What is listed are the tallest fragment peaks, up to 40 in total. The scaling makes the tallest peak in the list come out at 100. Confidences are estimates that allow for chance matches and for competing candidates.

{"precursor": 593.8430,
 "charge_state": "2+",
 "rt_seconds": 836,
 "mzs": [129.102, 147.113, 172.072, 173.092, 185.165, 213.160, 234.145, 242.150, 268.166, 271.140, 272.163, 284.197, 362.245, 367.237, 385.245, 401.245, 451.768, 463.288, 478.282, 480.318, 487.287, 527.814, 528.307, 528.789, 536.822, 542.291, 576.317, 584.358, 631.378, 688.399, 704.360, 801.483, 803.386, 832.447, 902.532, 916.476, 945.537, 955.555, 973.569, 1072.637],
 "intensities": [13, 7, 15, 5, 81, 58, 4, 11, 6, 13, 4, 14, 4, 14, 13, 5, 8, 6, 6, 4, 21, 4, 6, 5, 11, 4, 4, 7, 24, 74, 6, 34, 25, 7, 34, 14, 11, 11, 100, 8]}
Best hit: LQLKNDIQSK - 0.90
PTMs: none
Formula: C51H91N15O17
Calculated monoisotopic mass: 1185.6717 Da
Bond coverage: 5 of 9
From protein: Lon protease (lon, F0RGJ1)
Measured neutral mass: 1185.671 Da
Order not fixed by the main ion series: L1-Q2, N5-Q8
Peak identities: 129.10 -> y1-H2O; 147.11 -> y1; 234.15 -> y2; 242.15 -> b2; 528.79 -> y9-NH3 2+; 704.36 -> y6; 832.45 -> y7; 945.54 -> y8
Likely interfering peptide: IVATLGPATSKK, charge 2, m/z 593.37; its peaks: 213.16 -> b2; 284.20 -> b3; 385.25 -> b4; 463.29 -> y4; 631.38 -> y6; 688.40 -> y7; 801.48 -> y8; 902.53 -> y9; 973.57 -> y10; 1072.64 -> y11

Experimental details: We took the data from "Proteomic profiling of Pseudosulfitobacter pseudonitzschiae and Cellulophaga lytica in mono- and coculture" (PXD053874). The study covers Cellulophaga lytica and Pseudosulfitobacter pseudonitzschiae. Sample conditions: material: cells from agar colonies; medium: RMAR agar (1.2% agar). Digestion was done with trypsin. Run on Orbitrap Exploris 480, fragmented with HCD.